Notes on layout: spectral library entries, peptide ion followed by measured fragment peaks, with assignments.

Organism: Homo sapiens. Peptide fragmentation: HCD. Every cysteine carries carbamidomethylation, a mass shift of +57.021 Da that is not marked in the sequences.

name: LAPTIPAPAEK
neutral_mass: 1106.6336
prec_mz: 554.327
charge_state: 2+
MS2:
102.055;35 "immonium E"
110.072;70
115.087;53
120.081;68
129.103;197 "y1-H2O"
130.087;95 "y1-NH3"
136.076;63
141.103;41 "internal-AP-CO"
147.113;145 "y1"
157.134;135 "a2"
169.098;108 "internal-AP"
171.113;219 "internal-PT-CO"
175.119;146
181.098;479 "internal-PT-H2O"
185.129;55 "b2"
199.108;375 "internal-PT"
218.150;34
240.135;41 "internal-APA"
252.134;36 "internal-APT-H2O"
258.145;66 "y5(2+)"
266.151;34 "internal-PAP"
270.146;43 "internal-APT"
276.156;77 "y2"
294.182;170 "internal-PTI-H2O"
298.141;159 "internal-PAE"
312.193;50 "internal-PTI"
316.152;34
337.188;95 "internal-PAPA"
347.193;40 "y3"
365.219;63 "b4-H2O"
426.236;46 "y4-H2O"
444.246;750 "y4"
466.231;97 "internal-PAPAE"
515.283;96 "y5"
612.337;999 "y6"
674.365;45
725.422;180 "y7"
826.469;122 "y8"
836.455;43
923.522;46 "y9"
//
Match confidence: firm, 99%

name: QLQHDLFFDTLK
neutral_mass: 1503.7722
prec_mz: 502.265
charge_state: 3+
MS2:
110.072;131 "immonium H"
120.081;999 "immonium F"
129.103;236 "y1-H2O"
130.086;123 "y1-NH3"
147.113;240 "y1"
167.055;111
171.114;43
175.119;96
197.129;170
231.135;134
260.197;71 "y2"
263.102;44 "internal-FD"
298.176;93
299.061;278
302.645;303 "b5-H2O(2+)"
344.975;41
346.139;93 "internal-FDT-H2O"
352.198;40 "b3-H2O"
359.188;118 "b6-H2O(2+)"
361.245;195 "y3"
364.150;100 "internal-FDT"
415.036;106
442.513;42
476.272;189 "y4"
496.251;104
560.345;145
563.771;75 "b9-H2O(2+)"
595.287;80
604.284;110 "b5-H2O"
605.267;450 "b5-NH3"
613.866;40
623.341;351 "y5"
624.337;101
671.367;81
688.325;201
688.417;71
688.831;204
718.351;303 "b6-NH3"
770.412;200 "y6"
865.418;92 "b7-NH3"
//
Match confidence: firm, 99%